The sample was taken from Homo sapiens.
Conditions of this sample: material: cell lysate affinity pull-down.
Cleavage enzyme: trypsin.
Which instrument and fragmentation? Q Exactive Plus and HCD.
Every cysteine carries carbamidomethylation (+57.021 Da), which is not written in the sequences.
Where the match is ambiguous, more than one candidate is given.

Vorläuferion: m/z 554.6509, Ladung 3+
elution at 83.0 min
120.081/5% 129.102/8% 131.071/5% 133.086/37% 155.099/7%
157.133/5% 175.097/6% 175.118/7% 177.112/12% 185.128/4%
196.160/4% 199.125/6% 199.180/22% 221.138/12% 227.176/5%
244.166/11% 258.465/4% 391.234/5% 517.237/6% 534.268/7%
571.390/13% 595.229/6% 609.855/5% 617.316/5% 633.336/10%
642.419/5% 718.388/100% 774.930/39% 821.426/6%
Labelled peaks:
m/z 175.118: y(1)
m/z 199.180: a(2)
m/z 227.176: b(2)
m/z 571.390: y(5)
m/z 609.855: y(11)++
m/z 642.419: y(6)
m/z 718.388: y(13)++
m/z 774.930: y(14)++
m/z 821.426: b(7)
Putative peptide: ILGCELIQAAGILLR plus a sodium ion in place of a proton (+21.982 Da), site not determined (90%)
Protein match: Cyclin-L1 (CCNL1, Q9UK58); Taxon: Homo sapiens; Observed mass: 1660.931 Da